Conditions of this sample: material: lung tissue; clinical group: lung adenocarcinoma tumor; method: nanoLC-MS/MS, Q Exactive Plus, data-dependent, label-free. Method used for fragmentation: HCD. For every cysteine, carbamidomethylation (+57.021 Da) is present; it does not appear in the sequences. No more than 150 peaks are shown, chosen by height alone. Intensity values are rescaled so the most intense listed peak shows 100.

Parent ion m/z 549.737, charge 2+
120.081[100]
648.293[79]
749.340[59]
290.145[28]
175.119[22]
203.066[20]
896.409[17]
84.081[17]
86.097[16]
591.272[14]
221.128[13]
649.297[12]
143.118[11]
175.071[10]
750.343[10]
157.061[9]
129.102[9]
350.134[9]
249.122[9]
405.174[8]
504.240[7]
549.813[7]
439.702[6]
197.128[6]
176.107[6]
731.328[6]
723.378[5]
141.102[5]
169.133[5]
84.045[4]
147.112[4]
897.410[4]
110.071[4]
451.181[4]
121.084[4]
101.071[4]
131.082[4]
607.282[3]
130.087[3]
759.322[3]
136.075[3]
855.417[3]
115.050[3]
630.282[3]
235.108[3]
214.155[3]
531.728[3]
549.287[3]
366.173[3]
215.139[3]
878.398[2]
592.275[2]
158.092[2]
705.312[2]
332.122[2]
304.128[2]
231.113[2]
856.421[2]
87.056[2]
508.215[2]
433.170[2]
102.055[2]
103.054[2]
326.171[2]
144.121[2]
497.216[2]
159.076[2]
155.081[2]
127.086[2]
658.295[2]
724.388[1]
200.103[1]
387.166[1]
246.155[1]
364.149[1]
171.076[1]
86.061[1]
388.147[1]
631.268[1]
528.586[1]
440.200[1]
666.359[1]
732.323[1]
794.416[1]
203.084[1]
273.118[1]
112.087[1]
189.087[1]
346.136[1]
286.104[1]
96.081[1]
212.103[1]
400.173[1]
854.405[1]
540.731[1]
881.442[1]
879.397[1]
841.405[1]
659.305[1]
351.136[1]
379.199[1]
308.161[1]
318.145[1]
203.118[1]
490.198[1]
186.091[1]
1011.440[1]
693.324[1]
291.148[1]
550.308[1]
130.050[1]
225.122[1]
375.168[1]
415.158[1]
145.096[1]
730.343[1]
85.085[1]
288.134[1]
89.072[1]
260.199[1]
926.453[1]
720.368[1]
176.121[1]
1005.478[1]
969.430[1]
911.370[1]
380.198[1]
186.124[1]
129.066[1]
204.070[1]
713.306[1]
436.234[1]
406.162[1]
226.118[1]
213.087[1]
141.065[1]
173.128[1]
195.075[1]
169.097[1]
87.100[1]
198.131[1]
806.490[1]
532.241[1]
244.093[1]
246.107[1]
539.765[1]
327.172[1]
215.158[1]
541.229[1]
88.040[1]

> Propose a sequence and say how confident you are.
SN(deam)FTGSVDDR [99%]

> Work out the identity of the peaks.
ion	m/z
y1+	175.12
y2+	290.15
y3+	405.17
y4+	504.24
y5+	591.27
y6+	648.29
y7+	749.34
y8+	896.41
y9+	1011.44
b2+	203.07
b3+	350.13
b4+	451.18
y1-NH3+	158.09
y2-NH3+	273.12
y3-H2O+	387.17
y3-NH3+	388.15
y6-H2O+	630.28
y6-NH3+	631.27
y7-H2O+	731.33
y7-H2O++	366.17
y8-H2O+	878.40
y8-H2O++	439.70
y9-H2O++	497.22
b3-H2O+	332.12
b4-H2O+	433.17
a2+	175.07
precursor-H2O++	540.73
internal TG-CO	131.08
internal TG-H2O	141.07
internal TG	159.08
internal FT-CO	221.13
internal FT-H2O	231.11
internal TGS	246.11
internal FT	249.12
internal N(deam)FT-H2O	346.14
internal N(deam)FT	364.15
imm(D)	88.04
imm(R-NH3)	112.09
imm(F)	120.08
imm(F) isotope	121.08
y1+ isotope	176.12
b2+ isotope	204.07
y2+ isotope	291.15
b3+ isotope	351.14
y8-H2O++ isotope	440.20
precursor-H2O++ isotope	541.23
y5+ isotope	592.28
y6+ isotope	649.30
y7+ isotope	750.34
y8-H2O+ isotope	879.40
y8+ isotope	897.41

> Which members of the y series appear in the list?
y1, y2, y3, y4, y5, y6, y7, y8 and y9.

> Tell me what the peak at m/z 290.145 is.
The peak at m/z 290.145 is assigned to y2+, which represents the last 2 residues (DR), charge 1+.

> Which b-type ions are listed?
b2, b3 and b4.